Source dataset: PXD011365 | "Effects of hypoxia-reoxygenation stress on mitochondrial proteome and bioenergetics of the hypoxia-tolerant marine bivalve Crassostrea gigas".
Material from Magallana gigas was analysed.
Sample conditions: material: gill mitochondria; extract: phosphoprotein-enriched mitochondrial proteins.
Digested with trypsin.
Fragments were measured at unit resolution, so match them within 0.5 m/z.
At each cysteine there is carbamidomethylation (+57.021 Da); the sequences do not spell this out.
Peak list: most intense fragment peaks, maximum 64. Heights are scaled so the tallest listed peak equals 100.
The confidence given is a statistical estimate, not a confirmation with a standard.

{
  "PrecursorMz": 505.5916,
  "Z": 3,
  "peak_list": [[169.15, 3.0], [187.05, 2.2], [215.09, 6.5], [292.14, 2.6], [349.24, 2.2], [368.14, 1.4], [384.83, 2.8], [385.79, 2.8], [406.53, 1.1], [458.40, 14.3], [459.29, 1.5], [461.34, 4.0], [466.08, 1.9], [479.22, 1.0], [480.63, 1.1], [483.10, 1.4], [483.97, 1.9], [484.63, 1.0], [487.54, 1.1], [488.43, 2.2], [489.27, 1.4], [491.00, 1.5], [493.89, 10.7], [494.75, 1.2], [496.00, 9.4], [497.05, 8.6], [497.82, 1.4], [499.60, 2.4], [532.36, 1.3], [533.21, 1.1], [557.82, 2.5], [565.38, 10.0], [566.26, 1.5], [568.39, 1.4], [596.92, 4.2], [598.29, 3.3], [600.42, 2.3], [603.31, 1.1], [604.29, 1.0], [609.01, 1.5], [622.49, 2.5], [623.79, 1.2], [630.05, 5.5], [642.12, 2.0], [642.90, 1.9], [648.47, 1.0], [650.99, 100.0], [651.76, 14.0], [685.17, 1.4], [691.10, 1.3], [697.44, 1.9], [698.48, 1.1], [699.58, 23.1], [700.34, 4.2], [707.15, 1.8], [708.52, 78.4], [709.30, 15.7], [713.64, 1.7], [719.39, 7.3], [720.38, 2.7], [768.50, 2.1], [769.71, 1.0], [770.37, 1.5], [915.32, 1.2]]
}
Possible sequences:
1) VDGNDVFAVHNVTK, 99%
Theoretical neutral mass: 1513.7525 Da; Mass error: +0.3 ppm; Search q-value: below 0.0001; Observed mass: 1513.753 Da
Marked peaks: y12++ (650.99); y13++ (708.52); y13-H2O++ (699.58); y8++ (458.40); y10++ (565.38); b2 (215.09); y4 (461.34); y5 (598.29); y7++ (384.83); y11++ (622.49); b6 (600.42); y6++ (349.24); a2 (187.05); y7 (768.50)